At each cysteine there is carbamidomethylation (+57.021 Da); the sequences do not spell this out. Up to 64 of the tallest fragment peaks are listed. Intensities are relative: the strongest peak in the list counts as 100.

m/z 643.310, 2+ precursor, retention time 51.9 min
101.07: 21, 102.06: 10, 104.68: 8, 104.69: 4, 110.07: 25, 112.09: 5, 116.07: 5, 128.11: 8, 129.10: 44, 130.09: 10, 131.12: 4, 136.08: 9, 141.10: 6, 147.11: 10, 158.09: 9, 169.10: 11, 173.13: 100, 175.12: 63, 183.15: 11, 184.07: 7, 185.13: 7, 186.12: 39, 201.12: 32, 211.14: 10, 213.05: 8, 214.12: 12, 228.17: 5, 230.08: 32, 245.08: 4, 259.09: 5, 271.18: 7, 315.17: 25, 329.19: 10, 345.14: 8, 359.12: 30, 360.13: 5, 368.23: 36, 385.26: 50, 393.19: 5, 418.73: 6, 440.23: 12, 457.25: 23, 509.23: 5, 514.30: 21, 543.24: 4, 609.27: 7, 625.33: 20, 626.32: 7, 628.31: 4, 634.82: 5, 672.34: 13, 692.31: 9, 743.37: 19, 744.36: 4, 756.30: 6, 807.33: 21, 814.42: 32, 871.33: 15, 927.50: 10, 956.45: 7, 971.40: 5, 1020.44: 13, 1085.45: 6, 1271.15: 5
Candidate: NDELAASQPGQR
Estimated confidence: 99%
Modifications: none
Chemical formula: C51H84N18O21
Intensity explained: 28%
Bonds covered: 7 of 11
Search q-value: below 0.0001
Source protein: Hemin transport protein HmuS (L490_4483, A0ABR4RLG6)
Position in protein: 17-28
Protein's organism: Bordetella bronchiseptica
Explained peaks: immonium Q = 101.07, immonium E = 102.06, immonium R-NH3 = 112.09, y1-NH3 = 158.09, y1 = 175.12, b2-NH3 = 213.05, b2 = 230.08, b3 = 359.12, y4-NH3 = 440.23, y4 = 457.25, b5 = 543.24, y6 = 672.34, y8 = 814.42, y9 = 927.50
Further peaks fit a co-eluting peptide: TVNVDM(ox)TDAM(ox)R (2+), giving b2 = 201.12, b3 = 315.17, y3 = 393.19, y5 = 609.27, y6 = 756.30, y7 = 871.33

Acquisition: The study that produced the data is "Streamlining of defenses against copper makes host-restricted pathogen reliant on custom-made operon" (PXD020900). The sample was taken from Bordetella bronchiseptica. Conditions of this sample: material: cells; medium: Stainer-Scholte medium. Digestion was done with trypsin. Acquisition was done on Q Exactive.